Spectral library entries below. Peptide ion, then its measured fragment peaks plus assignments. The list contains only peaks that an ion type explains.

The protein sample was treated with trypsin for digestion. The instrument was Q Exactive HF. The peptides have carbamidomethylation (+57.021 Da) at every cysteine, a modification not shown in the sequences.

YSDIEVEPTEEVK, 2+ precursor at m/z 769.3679
147.112 113 y1
201.122 306 int. DI-CO
215.138 37 int. IE-CO
223.106 347 a2
229.117 97 int. DI
243.132 160 int. IE
251.100 154 b2
348.116 394 b3-H2O
358.158 43 int. DIE
366.127 858 b3
457.189 145 int. EPTE
702.363 999 y6
813.396 172 y7-H2O
831.404 504 y7
930.473 743 y8
1041.503 98 y9-H2O
1059.514 779 y9
1172.601 143 y10
1287.616 154 y11
Assignment confidence: almost certain

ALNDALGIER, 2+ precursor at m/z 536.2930
157.132 797 a2
175.118 132 y1
185.127 275 b2
228.133 19 int. LN
230.075 144 int. ND
301.112 179 int. NDA
304.159 37 y2
397.167 37 b4-NH3
414.196 66 b4
417.241 16 y3
468.207 39 b5-NH3
474.264 809 y4
485.230 16 b5
587.347 550 y5
658.384 564 y6
773.409 438 y7
870.424 116 y8-NH3
887.452 999 y8
Assignment confidence: almost certain

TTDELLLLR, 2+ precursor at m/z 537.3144
185.091 35 b2-H2O
203.101 203 b2
288.200 143 y2
401.284 216 y3
514.369 406 y4
627.451 313 y5
756.494 366 y6
871.520 999 y7
Assignment confidence: almost certain